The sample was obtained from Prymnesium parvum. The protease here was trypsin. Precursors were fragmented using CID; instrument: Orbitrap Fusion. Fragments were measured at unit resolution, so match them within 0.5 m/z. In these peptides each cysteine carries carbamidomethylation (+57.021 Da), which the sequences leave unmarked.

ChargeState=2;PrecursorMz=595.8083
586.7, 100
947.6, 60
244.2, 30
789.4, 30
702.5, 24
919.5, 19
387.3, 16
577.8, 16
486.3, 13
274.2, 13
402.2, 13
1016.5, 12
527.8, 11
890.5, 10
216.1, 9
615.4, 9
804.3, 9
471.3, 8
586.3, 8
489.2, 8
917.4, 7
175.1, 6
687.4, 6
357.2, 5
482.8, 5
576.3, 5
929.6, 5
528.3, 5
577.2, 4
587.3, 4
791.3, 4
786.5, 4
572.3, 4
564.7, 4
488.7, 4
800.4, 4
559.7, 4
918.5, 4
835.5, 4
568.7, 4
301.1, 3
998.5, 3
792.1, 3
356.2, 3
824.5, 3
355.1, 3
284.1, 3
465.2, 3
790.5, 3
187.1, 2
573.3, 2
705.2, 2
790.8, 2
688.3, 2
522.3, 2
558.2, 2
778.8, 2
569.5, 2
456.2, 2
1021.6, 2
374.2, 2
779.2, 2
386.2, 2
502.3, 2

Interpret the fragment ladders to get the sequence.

The uncharged mass of the precursor at m/z 595.8083 (2+) is 1189.602 Da.

y ladder as read from the C-terminus, with water plus a proton (19.018) as the base:
y1 175.1: +156.1 = R
y2 274.2: +99.1 = V
y3 387.3: +113.1 = L/I
y4 486.3: +99.0 = V
y5 615.4: +129.1 = E
y6 702.5: +87.1 = S
y7 789.4: +86.9 = S
y8 890.5: +101.1 = T
y9 947.6: +57.1 = G
Gap between the last y ion and the whole peptide (MH+): 243.0 = a gap that may be D + K/Q, or E + N, or G + W, or R + S (this step gives no order)

Beginning at a proton (1.007), read the b ions from the N-terminus:
b2 244.2: +243.2 = a gap that may be D + K/Q, or E + N, or G + W, or R + S (this step gives no order)
b3 301.1: +56.9 = G
b4 402.2: +101.1 = T
b5 489.2: +87.0 = S
b6 576.3: +87.1 = S
b8 804.3: +228.0 = a gap that may be D + L/I, or E + V, or M + P, or N + N (this step gives no order)
b9 917.4: +113.1 = L/I
b10 1016.5: +99.1 = V
From the last b ion up to MH+ less water: 156.1 = R

Sequence with mass gaps: <243.2>GTSSEVLVR. Mass does not tell L from I, so L stands for either.

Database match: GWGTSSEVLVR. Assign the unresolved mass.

243.2 = GW (calculated 243.101)
Whole peptide: calculated 1189.609 Da, measured 1189.602.

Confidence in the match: near certain, 99%
Identified fragments: {"175.1": "y1 +R", "274.2": "y2 +V", "387.3": "y3 +L", "486.3": "y4 +V", "615.4": "y5 +E", "702.5": "y6 +S", "789.4": "y7 +S", "890.5": "y8 +T", "947.6": "y9 +G", "244.2": "b2 +GW", "301.1": "b3 +G", "402.2": "b4 +T", "489.2": "b5 +S", "576.3": "b6 +S", "804.3": "b8 +EV", "917.4": "b9 +L", "1016.5": "b10 +V", "929.6": "y9-H2O", "471.3": "b5-H2O", "558.2": "b6-H2O", "998.5": "b10-H2O", "216.1": "a2", "374.2": "a4", "586.7": "precursor-H2O++", "790.5": "y7 M+1", "918.5": "b9 M+1"}